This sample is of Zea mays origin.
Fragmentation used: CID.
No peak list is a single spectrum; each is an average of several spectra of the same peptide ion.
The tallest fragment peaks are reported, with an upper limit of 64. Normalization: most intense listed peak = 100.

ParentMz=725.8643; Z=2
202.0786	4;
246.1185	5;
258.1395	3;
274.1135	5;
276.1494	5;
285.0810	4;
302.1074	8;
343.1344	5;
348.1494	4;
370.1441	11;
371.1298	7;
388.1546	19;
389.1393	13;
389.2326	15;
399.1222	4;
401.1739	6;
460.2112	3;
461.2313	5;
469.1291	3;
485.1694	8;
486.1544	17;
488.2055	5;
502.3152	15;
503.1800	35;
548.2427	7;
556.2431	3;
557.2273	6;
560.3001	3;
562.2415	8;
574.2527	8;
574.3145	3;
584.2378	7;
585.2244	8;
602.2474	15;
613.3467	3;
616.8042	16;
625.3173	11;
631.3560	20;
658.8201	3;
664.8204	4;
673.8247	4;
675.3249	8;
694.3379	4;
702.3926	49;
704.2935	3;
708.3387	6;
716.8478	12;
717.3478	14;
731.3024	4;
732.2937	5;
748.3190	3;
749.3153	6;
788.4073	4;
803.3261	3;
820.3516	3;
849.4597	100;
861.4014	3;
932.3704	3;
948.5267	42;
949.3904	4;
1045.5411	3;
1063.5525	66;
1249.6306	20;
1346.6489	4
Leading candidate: NSWDVFAEILEK
Reliability: 99%
Chemical formula: C67H99N15O21
Monoisotopic mass: 1449.7140 Da
Intensity explained: 88%
Peak labels:
ion	m/z
y2 +EK	276.1494
y3 +L	389.2326
y4 +I	502.3152
y5 +E	631.3560
y6 +A	702.3926
y7 +F	849.4597
y8 +V	948.5267
y9 +D	1063.5525
y10 +W	1249.6306
y10²⁺	625.3173
b2 +NS	202.0786
b3 +W	388.1546
b4 +D	503.1800
b5 +V	602.2474
b6 +F	749.3153
b7 +A	820.3516
b8 +E	949.3904
y2-H2O	258.1395
y5-H2O	613.3467
y9-H2O	1045.5411
y10-NH3²⁺	616.8042
b3-H2O	370.1441
b3-NH3	371.1298
b4-H2O	485.1694
b4-NH3	486.1544
b5-H2O	584.2378
b5-NH3	585.2244
b6-H2O	731.3024
b6-NH3	732.2937
b7-NH3	803.3261
b8-NH3	932.3704
a5	574.2527
precursor-H2O²⁺	716.8478
int. SW-CO	246.1185
int. SW	274.1135
int. WD	302.1074
int. FAE	348.1494
int. SWD	389.1393
int. WDV	401.1739
int. FAEI	461.2313
int. SWDV	488.2055
int. WDVF	548.2427
precursor-H2O²⁺ iso1	717.3478